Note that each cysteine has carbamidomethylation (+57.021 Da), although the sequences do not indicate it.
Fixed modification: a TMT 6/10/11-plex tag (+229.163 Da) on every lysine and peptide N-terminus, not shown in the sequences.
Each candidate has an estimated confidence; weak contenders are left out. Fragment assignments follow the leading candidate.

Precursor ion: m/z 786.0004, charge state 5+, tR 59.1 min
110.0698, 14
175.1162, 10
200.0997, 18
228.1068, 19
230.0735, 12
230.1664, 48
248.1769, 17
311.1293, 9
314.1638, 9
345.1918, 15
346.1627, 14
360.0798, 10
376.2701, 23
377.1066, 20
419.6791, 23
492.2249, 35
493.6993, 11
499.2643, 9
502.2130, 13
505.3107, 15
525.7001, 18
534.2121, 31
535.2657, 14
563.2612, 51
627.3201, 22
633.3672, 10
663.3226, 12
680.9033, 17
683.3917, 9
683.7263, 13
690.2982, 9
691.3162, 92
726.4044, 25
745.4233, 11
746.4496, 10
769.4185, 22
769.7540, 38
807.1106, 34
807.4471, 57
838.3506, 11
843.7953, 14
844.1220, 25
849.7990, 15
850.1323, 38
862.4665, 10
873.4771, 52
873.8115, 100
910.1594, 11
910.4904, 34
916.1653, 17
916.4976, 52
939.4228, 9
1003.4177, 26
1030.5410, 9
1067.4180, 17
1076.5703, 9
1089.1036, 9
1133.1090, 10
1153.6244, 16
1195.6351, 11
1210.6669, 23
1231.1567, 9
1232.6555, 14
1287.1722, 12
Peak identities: y1+ (376.2701), y2+ (505.3107), y3+ (633.3672), y4+ (746.4496), y7++ (680.9033), y8++ (745.4233), y11+++ (683.3917), y12++ (1089.1036), y12+++ (726.4044), y13++ (1153.6244), y13+++ (769.4185), y14+++ (807.1106), y15+++ (849.7990), y16+++ (873.4771), y17+++ (916.1653), b1+ (345.1918), b2+ (492.2249), b3+ (563.2612), b4+ (691.3162), b5+ (838.3506), b7+ (1067.4180), b3-CH4SO+ (499.2643), b4-CH4SO+ (627.3201), b7-CH4SO+ (1003.4177), a3+ (535.2657), a4+ (663.3226), int. M(ox)ND (377.1066), tag ion (230.1664), y11+++ isotope (683.7263), y13+++ isotope (769.7540), y14+++ isotope (807.4471), y15+++ isotope (850.1323), y16+++ isotope (873.8115), y17+++ isotope (916.4976)
Candidate peptides: {"DM(ox)AQM(ox)NDLQAQIEESNKEKQELQEK": "99%"}
PTMs: oxidation on M2 and oxidation on M5
Chemical formula: C153[13C]16H281N39[15N]4O58S2
Explained intensity: 69%
Backbone bonds with an ion: 19 of 24
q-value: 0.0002
Organism: Mus musculus
Neutral mass: 3924.966 Da
Residues whose order the peaks leave open: N6-D7, S15-K17, K19-E21

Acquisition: This sample is of Mus musculus origin. The sample: run type: fraction series; material: striatum; mixed conditions: vehicle + L-dopa and sitagliptin + L-dopa; fraction: fraction 05. Proteins were digested with trypsin. Instrument used: Orbitrap Exploris 240. Fragmentation used: HCD.